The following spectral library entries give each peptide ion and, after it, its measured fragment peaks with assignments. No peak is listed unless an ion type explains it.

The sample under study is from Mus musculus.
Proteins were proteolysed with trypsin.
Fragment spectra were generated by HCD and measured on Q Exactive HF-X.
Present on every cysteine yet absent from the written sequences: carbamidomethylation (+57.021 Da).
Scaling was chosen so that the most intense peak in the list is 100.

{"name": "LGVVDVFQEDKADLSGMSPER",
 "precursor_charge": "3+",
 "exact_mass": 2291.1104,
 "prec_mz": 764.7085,
 "masses": [101.072, 102.056, 120.081, 143.118, 171.113, 175.119, 270.181, 300.156, 314.172, 371.192, 401.216, 488.246, 676.309, 773.352, 781.860, 782.357, 855.395, 876.426, 896.421, 904.930, 905.431, 962.445, 991.449, 1011.978, 1062.495, 1090.025],
 "heights": [21, 15, 35, 20, 56, 47, 88, 26, 21, 15, 19, 37, 55, 26, 19, 20, 92, 35, 21, 41, 51, 100, 30, 84, 40, 31],
 "ann": ["Q immonium", "E immonium", "F immonium", "a2+", "b2+", "y1+", "b3+", "internal ADL", "internal VVD", "internal GVVD", "y3+", "y4+", "y6+", "y14-NH3++", "y14++", "y14++ iso1", "y15++", "y8+", "y16-NH3++", "y16++", "y16++ iso1", "y17++", "y9+", "y18++", "y10+", "y20++"]}
Reliability: near certain

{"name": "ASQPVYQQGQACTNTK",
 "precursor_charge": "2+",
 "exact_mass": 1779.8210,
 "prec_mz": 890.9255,
 "masses": [101.071, 169.134, 197.130, 248.162, 269.126, 360.191, 384.193, 463.256, 483.255, 488.253, 623.283, 646.311, 694.317, 739.345, 747.856, 802.876, 803.375, 822.371, 879.398, 990.416, 1007.462, 1135.511, 1298.579, 1494.691],
 "heights": [85, 25, 23, 13, 17, 17, 13, 23, 18, 20, 22, 13, 29, 17, 100, 14, 19, 15, 55, 13, 41, 30, 43, 37],
 "ann": ["Q immonium", "internal PV-CO", "internal PV", "y2+", "b3-H2O+", "internal PVY", "b4+", "y4+", "b5+", "internal QPVY", "y5+", "b6+", "y6+", "y13-NH3++", "y13++", "y14-H2O++", "y14-NH3++", "y7+", "y8+", "y9-NH3+", "y9+", "y10+", "y11+", "y13+"]}
Reliability: very likely

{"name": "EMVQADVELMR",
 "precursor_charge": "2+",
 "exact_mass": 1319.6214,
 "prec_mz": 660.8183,
 "masses": [101.070, 102.054, 104.053, 172.107, 175.119, 187.108, 200.103, 200.138, 203.121, 215.102, 228.135, 231.116, 233.096, 243.080, 261.091, 289.131, 299.171, 306.160, 315.128, 342.148, 359.175, 360.158, 402.214, 414.196, 419.244, 470.207, 472.238, 481.240, 488.218, 522.265, 530.775, 541.247, 548.287, 647.356, 745.358, 762.382, 833.419, 943.467, 944.453, 961.478, 1060.546],
 "heights": [12, 4, 4, 1, 17, 4, 3, 2, 5, 2, 31, 1, 49, 11, 67, 2, 4, 10, 4, 19, 8, 8, 2, 2, 15, 8, 22, 3, 2, 1, 3, 4, 25, 34, 2, 53, 100, 8, 27, 75, 35],
 "ann": ["Q immonium", "a1+", "M immonium", "internal QA-CO", "y1+", "internal DV-CO", "internal QA", "internal VQ-CO", "internal MV-CO", "internal DV", "internal VQ", "internal MV", "a2+", "b2-H2O+", "b2+", "y2-NH3+", "internal VQA", "y2+", "internal QAD", "b3-H2O+", "internal MVQ", "b3+", "y3-NH3+", "internal VQAD", "y3+", "b4-H2O+", "y8-H2O++", "y8++", "b4+", "y9-NH3++", "y9++", "b5-H2O+", "y4+", "y5+", "y6-NH3+", "y6+", "y7+", "y8-H2O+", "y8-NH3+", "y8+", "y9+"]}
Reliability: near certain

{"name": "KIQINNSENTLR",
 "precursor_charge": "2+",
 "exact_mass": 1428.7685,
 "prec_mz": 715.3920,
 "masses": [101.071, 101.107, 102.055, 129.113, 175.119, 224.177, 242.186, 352.236, 353.221, 370.247, 389.245, 455.333, 483.335, 485.285, 503.294, 585.801, 594.805, 706.872, 719.377, 833.414, 947.454, 1060.540, 1170.597, 1171.581, 1188.595, 1301.681],
 "heights": [14, 11, 14, 14, 53, 8, 19, 10, 10, 19, 9, 13, 15, 14, 21, 31, 14, 72, 32, 33, 97, 71, 11, 12, 100, 30],
 "ann": ["Q immonium", "a1+", "E immonium", "R immonium", "y1+", "b2-H2O+", "b2+", "b3-H2O+", "b3-NH3+", "b3+", "y3+", "a4+", "b4+", "y4-H2O+", "y4+", "y10-H2O++", "y10++", "precursor-NH3++", "y6+", "y7+", "y8+", "y9+", "y10-H2O+", "y10-NH3+", "y10+", "y11+"]}
Reliability: near certain